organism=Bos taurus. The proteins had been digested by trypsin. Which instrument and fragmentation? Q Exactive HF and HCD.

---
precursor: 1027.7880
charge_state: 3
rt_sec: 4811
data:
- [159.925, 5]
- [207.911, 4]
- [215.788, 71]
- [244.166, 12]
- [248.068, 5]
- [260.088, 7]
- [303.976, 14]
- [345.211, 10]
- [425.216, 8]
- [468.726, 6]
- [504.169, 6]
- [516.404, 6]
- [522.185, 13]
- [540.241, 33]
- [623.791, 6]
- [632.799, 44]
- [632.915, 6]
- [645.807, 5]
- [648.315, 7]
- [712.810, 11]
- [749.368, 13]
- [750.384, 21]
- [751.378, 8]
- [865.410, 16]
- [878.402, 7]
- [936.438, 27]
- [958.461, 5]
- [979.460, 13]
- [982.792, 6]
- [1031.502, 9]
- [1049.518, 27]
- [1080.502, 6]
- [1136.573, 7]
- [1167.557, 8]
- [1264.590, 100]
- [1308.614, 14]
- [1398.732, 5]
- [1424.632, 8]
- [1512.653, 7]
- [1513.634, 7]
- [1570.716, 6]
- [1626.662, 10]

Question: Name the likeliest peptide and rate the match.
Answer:
#1 PAGAQDPIDALSGDFDSC[Carbamidomethyl]PSTTETSTDTPK - very high

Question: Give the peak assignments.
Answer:
- y2, 244.17
- int(SC[Carbamidomethyl]), 248.07
- int(SGD), 260.09
- y3, 345.21
- b5, 425.22
- b6, 540.24
- y12-H2O^2, 623.79
- y12^2, 632.80
- y6, 648.32
- y13^2, 712.81
- y7, 749.37
- b8, 750.38
- b9, 865.41
- y8, 878.40
- b10, 936.44
- y9, 979.46
- b11-H2O, 1031.50
- b11, 1049.52
- y10, 1080.50
- b12, 1136.57
- y11, 1167.56
- y12, 1264.59
- b14, 1308.61
- y13, 1424.63
- b16, 1570.72
- y15, 1626.66